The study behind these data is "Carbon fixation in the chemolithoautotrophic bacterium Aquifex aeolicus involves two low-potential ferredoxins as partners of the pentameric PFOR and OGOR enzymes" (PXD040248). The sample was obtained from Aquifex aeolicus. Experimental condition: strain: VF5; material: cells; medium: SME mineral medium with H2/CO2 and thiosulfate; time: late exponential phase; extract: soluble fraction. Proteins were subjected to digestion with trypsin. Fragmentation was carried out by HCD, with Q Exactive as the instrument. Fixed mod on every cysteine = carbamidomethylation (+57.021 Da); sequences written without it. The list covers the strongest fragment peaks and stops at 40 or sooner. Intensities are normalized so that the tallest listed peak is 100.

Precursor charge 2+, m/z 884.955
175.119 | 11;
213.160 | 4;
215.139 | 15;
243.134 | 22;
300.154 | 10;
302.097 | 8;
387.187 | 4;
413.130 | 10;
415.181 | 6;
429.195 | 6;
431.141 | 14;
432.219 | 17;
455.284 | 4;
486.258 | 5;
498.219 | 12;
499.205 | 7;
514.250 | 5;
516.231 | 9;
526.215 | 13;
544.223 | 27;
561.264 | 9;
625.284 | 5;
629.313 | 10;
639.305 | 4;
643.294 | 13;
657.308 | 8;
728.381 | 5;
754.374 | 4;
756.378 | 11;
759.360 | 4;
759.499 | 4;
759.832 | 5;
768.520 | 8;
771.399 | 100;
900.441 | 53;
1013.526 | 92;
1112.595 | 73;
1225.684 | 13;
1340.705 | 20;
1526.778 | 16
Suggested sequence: IEGEDIVLEPIEGAER (confidence 99%)
Modified residues: none; Theoretical neutral mass: 1767.8891 Da; Bond coverage: 11 of 15; Order not fixed by the main ion series: I1-E2, P10-I11, G13-E15
Explained peaks:
- y1, 175.119
- y4, 432.219
- y5, 561.264
- y7, 771.399
- y8, 900.441
- y9, 1013.526
- y10, 1112.595
- y11, 1225.684
- y12, 1340.705
- y14, 1526.778
- b2, 243.134
- b3, 300.154
- b4, 429.195
- b5, 544.223
- b6, 657.308
- b7, 756.378
- y7-17, 754.374
- b5-18, 526.215
- a2, 215.139
- a5, 516.231
- a6, 629.313
- a7, 728.381
- internal-IV, 213.160
- internal-GED, 302.097
- internal-GEDI, 415.181
- internal-EGED, 431.141
- internal-IVLE, 455.284